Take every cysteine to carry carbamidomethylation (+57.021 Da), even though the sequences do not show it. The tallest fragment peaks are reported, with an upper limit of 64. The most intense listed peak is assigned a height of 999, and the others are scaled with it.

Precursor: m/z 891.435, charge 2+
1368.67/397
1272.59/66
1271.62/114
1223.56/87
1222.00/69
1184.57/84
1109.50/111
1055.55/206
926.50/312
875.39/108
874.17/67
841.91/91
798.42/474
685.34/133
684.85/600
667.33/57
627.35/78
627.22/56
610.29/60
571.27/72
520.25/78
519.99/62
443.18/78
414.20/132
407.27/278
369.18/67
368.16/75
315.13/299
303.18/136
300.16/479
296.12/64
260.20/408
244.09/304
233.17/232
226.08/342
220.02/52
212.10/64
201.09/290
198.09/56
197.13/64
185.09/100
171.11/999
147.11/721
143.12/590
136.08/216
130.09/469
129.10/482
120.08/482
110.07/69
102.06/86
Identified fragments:
102.06	immonium E
120.08	immonium F
129.10	y1-H2O
130.09	y1-NH3
136.08	immonium Y
143.12	a2
147.11	y1
171.11	b2
185.09	internal PS
201.09	internal AE
212.10	internal NP
226.08	internal EN-H2O
244.09	internal EN
260.20	y2
300.16	b3
315.13	internal AEN
407.27	y3
414.20	b4
443.18	internal PSEE
571.27	internal PSEEK
627.35	y5
684.85	y12^2+
798.42	y7
841.91	y15^2+
926.50	y8
1055.55	y9
1271.62	y11
1368.67	y12
Peptide call: VAENPSEEKGNGYFIK
Conf.: 99%
Theoretical neutral mass: 1780.8632 Da; Explained intensity: 83%; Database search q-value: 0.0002; From protein: phenylalanine--tRNA ligase (NCU08888, Q1K6A2); Location: 536-551; Species: Neurospora crassa; Residues whose order the peaks leave open: S6-E7, G10-N11, G12-Y13

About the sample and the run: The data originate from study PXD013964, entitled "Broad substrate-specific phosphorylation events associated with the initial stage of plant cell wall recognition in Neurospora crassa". This one is from Neurospora crassa. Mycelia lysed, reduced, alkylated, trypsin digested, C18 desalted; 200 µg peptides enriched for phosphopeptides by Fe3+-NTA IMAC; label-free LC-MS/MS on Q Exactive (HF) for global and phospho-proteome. Sample details: strain: FGSC 2489; genotype: wild type; medium: Vogel's salts, pre-grown on 2% sucrose; treatment: cellobiose; dose: 0.5%; time: 2 minute. Digestion enzyme: trypsin.